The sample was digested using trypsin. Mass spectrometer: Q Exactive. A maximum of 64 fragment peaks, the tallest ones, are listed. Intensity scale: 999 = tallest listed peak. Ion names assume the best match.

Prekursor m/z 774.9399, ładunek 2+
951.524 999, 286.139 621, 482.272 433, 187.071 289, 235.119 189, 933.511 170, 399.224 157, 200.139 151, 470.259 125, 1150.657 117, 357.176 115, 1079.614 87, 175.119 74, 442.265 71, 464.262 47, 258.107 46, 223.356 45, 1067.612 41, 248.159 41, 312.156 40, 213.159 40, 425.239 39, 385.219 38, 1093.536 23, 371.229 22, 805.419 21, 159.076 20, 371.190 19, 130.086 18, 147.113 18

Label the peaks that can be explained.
[(147.113, "y1 +K"), (248.159, "y2 +T"), (385.219, "y3 +H"), (482.272, "y4 +P"), (951.524, "y9"), (1079.614, "y10 +K"), (1150.657, "y11 +A"), (187.071, "b2 +GQ[Deamidated]"), (286.139, "b3 +V"), (399.224, "b4 +L"), (470.259, "b5 +A"), (1067.612, "b11"), (130.086, "y1-NH3"), (464.262, "y4-H2O"), (933.511, "y9-H2O"), (159.076, "a2"), (371.229, "a4"), (442.265, "a5"), (200.139, "int AK"), (213.159, "int VL"), (235.119, "int PH")]

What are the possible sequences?
- GQ[Deamidated]VLAKPGTITPHTK | 98%

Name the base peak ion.
Ion y9 is the peak at m/z 951.524: the last 9 residues (PGTITPHTK), charge 1+.

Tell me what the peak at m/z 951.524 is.
m/z: 951.524 | Ion: y9 | Description: the last 9 residues (PGTITPHTK), charge 1+

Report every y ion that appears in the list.
y1, y2, y3, y4, y9, y10 and y11.

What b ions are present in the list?
b2, b3, b4, b5 and b11.